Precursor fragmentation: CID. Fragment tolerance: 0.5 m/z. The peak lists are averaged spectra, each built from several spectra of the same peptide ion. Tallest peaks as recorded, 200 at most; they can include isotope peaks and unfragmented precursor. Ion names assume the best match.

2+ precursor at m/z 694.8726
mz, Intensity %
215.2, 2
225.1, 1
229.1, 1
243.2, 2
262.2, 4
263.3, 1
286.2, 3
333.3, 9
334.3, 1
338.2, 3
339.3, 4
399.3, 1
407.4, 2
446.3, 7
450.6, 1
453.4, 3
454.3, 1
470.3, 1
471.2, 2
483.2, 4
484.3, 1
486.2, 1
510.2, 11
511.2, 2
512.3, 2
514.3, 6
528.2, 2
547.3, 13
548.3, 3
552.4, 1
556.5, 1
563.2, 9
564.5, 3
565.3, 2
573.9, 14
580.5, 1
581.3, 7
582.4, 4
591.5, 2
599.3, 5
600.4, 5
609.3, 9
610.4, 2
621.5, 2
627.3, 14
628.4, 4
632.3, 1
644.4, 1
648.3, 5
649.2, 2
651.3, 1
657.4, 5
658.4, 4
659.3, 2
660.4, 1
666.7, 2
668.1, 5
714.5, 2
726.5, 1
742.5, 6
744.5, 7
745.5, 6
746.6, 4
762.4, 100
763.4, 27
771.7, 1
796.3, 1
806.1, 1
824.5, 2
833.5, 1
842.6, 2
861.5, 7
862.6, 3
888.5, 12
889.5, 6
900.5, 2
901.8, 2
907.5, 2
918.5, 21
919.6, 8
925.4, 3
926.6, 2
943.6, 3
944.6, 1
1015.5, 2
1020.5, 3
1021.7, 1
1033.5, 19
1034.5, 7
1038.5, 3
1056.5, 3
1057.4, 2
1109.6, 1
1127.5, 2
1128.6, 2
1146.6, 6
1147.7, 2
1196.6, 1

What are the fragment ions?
{"262.2": "y2+", "333.3": "y3+", "446.3": "y4+", "471.2": "b4+", "510.2": "b5-H2O+", "547.3": "y5+", "548.3": "y5+ 13C", "573.9": "y11++", "599.3": "a6+", "609.3": "b6-H2O+", "610.4": "b6-H2O+ 13C", "627.3": "b6+", "628.4": "b6+ 13C", "657.4": "y6-H2O+", "714.5": "b7+", "762.4": "y7+", "763.4": "y7+ 13C", "861.5": "y8+", "862.6": "y8+ 13C", "918.5": "y9+", "919.6": "y9+ 13C", "925.4": "b9-H2O+", "943.6": "b9+", "944.6": "b9+ 13C", "1033.5": "y10+", "1034.5": "y10+ 13C", "1038.5": "b10-H2O+", "1056.5": "b10+", "1057.4": "b10+ 13C", "1146.6": "y11+", "1147.7": "y11+ 13C"}

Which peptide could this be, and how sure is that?
ELLDGVSQTLASR
Conf.: very strong

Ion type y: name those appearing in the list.
y2, y3, y4, y5, y7, y8, y9, y10 and y11.

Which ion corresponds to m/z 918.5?
Ion: y9+. m/z: 918.5. Corresponds to the last 9 residues (GVSQTLASR), charge 1+.